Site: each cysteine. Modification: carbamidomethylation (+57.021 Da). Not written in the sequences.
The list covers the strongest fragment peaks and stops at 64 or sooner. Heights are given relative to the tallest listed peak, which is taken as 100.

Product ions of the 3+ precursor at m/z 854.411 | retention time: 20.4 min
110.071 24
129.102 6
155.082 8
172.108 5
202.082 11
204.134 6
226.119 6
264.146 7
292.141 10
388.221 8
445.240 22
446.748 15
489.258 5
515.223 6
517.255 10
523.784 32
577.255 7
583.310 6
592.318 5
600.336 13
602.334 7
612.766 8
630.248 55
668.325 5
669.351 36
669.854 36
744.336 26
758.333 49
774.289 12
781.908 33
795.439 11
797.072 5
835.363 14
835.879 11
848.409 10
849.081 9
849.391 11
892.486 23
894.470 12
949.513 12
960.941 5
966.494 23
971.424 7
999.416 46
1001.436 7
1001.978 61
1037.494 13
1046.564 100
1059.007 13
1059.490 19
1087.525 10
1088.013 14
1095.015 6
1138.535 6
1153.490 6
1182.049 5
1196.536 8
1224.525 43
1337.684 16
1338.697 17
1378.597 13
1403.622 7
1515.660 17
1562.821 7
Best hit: GDRGEN(deam)GSPGAPGAPGHPGPPGPVGPSGK
How sure: very likely
Molecular formula: C108H165N35O38
Calculated mass: 2560.2055 Da
Bonds covered: 15 of 28
Protein match: Collagen alpha-1(III) chain (Col3a1, P08121)
Observed mass: 2560.211 Da
Stretches of unproven order: G1-E5, G7-S8, P9-A11, P12-G13, P15-G16, P21-G22, P23-V24, P26-S27, G28-K29
Ions assigned: 110.071 [immonium H]; 129.102 [y1-H2O]; 155.082 [int. PG]; 204.134 [y2]; 226.119 [int. PGA]; 264.146 [y6-NH3++]; 292.141 [int. PGH]; 388.221 [y4]; 445.240 [y5]; 446.748 [y10++]; 515.223 [b5]; 517.255 [int. PGAPGH]; 523.784 [y12++]; 577.255 [b13++]; 583.310 [y13-H2O++]; 592.318 [y13++]; 612.766 [b14++]; 630.248 [b6]; 669.351 [y15++]; 669.854 [y15++ 13C]; 758.333 [b17++]; 774.289 [b8]; 781.908 [y18++]; 795.439 [y9]; 835.363 [b19++]; 848.409 [precursor-H2O+++]; 892.486 [y10]; 894.470 [y21++]; 949.513 [y11]; 960.941 [b22++]; 966.494 [y23++]; 971.424 [a11]; 999.416 [b11]; 1046.564 [y12]; 1059.007 [b24++]; 1087.525 [b25++]; 1153.490 [b13]; 1196.536 [a14]; 1224.525 [b14]; 1337.684 [y15]; 1338.697 [y15 13C]; 1378.597 [b16]; 1515.660 [b17]; 1562.821 [y18]

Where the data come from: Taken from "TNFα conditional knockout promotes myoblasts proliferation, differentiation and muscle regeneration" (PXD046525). Sample from Mus musculus. Sample conditions: material: primary myoblasts; genotype: floxed control (Tnf flox); time: 2 days differentiation; extract: nuclear protein fraction. Protease for the digest: trypsin. Measured on Orbitrap Exploris 480 (HCD).